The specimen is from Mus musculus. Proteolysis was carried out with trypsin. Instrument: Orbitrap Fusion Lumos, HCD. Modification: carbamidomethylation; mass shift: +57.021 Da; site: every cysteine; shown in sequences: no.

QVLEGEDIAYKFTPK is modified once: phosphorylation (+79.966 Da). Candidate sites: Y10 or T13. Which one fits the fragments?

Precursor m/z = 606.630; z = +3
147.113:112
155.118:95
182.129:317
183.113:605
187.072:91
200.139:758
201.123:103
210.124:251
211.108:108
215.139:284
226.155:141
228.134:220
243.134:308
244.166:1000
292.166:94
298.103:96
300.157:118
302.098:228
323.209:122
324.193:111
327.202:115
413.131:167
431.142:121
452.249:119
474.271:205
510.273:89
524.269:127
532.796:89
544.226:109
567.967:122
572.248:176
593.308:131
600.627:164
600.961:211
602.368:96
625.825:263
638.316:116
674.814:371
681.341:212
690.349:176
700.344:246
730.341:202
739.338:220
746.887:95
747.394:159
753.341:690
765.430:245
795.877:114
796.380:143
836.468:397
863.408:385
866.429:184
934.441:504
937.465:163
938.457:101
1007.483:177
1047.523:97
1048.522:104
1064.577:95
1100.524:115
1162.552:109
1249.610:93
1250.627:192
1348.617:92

The ion evidence from y4 at 572.248 and y5 at 700.344 matches a modified T13 and not a modification on Y10. The peptide is QVLEGEDIAYKFT(ph)PK, with the modification on T13.

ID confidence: 99%
Matched peaks: y2 at 244.166; a2 at 200.139; b7-H2O at 753.341; y7 at 934.441; y7-H3PO4 at 836.468; y6 at 863.408; y11++ at 674.814; int LE at 243.134; int LE-CO at 215.139; y11-H3PO4++ at 625.825; b2-H2O at 210.124; y5 at 700.344; y6-H3PO4 at 765.430; int GED at 302.098; b2 at 228.134; y12++ at 739.338; parent-H2O+++ M+1 at 600.961; y4-H3PO4 at 474.271; b8-H2O at 866.429; y4 at 572.248; y12-H3PO4++ at 690.349; parent-H2O+++ at 600.627; b9-H2O at 937.465; y13-H3PO4++ M+1 at 747.394; y13++ M+1 at 796.380; y2-H2O at 226.155; y8++ at 524.269; b3-H2O at 323.209; int EGED at 431.142; b4-H2O at 452.249; int LEG at 300.157; b6-H2O at 638.316; y3-H3PO4 at 327.202; b10-H2O at 1100.524; y13++ at 795.877; y1 at 147.113; b3-NH3 at 324.193; y9 at 1162.552; b2-NH3 at 211.108; y8 M+1 at 1048.522; b9-NH3 at 938.457; y8 at 1047.523; y5-H3PO4 at 602.368; y13-H3PO4++ at 746.887; y9-H3PO4 at 1064.577; int YK at 292.166; y11 at 1348.617; int EG at 187.072; int AYKF at 510.273; y9-H3PO4++ at 532.796